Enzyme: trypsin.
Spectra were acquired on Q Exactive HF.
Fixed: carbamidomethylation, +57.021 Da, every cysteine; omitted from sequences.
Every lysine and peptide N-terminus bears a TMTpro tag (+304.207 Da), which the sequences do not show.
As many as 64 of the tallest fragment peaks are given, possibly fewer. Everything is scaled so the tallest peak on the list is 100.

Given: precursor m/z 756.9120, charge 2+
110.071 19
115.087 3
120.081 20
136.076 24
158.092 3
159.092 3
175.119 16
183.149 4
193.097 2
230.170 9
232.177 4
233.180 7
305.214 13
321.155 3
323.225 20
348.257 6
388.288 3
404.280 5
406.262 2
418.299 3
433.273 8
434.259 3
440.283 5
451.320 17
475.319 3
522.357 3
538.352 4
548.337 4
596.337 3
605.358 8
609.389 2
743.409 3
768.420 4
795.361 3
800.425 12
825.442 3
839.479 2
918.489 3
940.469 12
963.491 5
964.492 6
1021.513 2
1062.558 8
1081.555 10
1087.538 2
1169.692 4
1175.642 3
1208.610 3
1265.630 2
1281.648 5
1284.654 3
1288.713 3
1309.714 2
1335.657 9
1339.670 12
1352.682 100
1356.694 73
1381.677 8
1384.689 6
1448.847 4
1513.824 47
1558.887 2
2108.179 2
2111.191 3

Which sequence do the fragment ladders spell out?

The precursor at m/z 756.9120, charge 2+, has a neutral mass of 1511.809 Da.

b-ion ladder, read starting at the N-terminus, from a single proton (1.007):
b1 433.273: +432.266 = Q with the terminal +304.21
b2 596.337: +163.064 = Y
b3 743.409: +147.072 = F
b4 800.425: +57.016 = G
b5 963.491: +163.066 = Y
b6 1062.558: +99.067 = V
b7 1175.642: +113.084 = L/I
MH+ less water exceeds the last b ion by 319.16, corresponding to a gap (could be R + Y, in either order)

Partial sequence: QYFGYVL[319.16]. L stands for leucine or isoleucine, which have the same mass.

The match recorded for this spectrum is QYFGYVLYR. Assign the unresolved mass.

YR accounts for the 319.16 gap (calc. 319.164).
Its calculated mass is 1511.810 Da, and the precursor gives 1511.809.

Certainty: secure, 99%
Annotated peaks:
175.12,y1
433.27,b1
596.34,b2
743.41,b3
800.43,b4
963.49,b5
1062.56,b6
1175.64,b7
158.09,y1-NH3
321.16,y2-NH3
120.08,imm F
136.08,imm Y
305.21,whole tag
964.49,b5 isotope